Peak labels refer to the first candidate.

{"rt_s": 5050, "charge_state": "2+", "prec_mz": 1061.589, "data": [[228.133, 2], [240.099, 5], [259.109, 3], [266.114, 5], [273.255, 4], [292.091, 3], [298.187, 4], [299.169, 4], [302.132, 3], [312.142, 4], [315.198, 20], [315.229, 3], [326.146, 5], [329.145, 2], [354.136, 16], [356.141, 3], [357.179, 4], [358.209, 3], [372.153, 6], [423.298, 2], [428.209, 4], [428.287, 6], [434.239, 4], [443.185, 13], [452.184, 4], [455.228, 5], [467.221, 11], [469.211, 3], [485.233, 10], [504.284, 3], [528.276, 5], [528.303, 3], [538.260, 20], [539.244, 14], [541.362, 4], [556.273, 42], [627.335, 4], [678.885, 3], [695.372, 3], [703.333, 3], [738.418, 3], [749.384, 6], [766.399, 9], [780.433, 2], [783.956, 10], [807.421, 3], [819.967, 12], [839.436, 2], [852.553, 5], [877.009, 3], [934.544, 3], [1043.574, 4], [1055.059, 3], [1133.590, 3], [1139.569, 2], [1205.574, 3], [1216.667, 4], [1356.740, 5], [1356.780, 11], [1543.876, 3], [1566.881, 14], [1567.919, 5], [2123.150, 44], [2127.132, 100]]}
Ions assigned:
mz,ion
315.198,y3
428.287,y4
541.362,y5
852.553,y8
1356.740,y12
678.885,y12++
1566.881,y14
783.956,y14++
372.153,b3
485.233,b4
556.273,b5
766.399,b7
1139.569,b10
240.099,b2-H2O
354.136,b3-H2O
467.221,b4-H2O
538.260,b5-H2O
539.244,b5-NH3
749.384,b7-NH3
528.276,a5
228.133,int NL
299.169,int NLA
358.209,int LPF
Peptide candidates:
  EQNLAPLPFEMPLTLIPAK [99%]
PTMs: none
Chemical formula: C99H160N22O27S
Intensity explained: 43%
Bonds covered: 9 of 18
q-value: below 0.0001
Source protein: Type IV secretory pathway, VirJ component (SAMN05444388_104401, A0A1M5N351)
Position in protein: 264-282
Taxon: Flavobacterium johnsoniae
Precursor neutral mass: 2121.163 Da

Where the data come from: The sample was obtained from Flavobacterium johnsoniae. Experimental condition: medium: CYE medium. Digestion: trypsin. Which instrument? timsTOF Pro.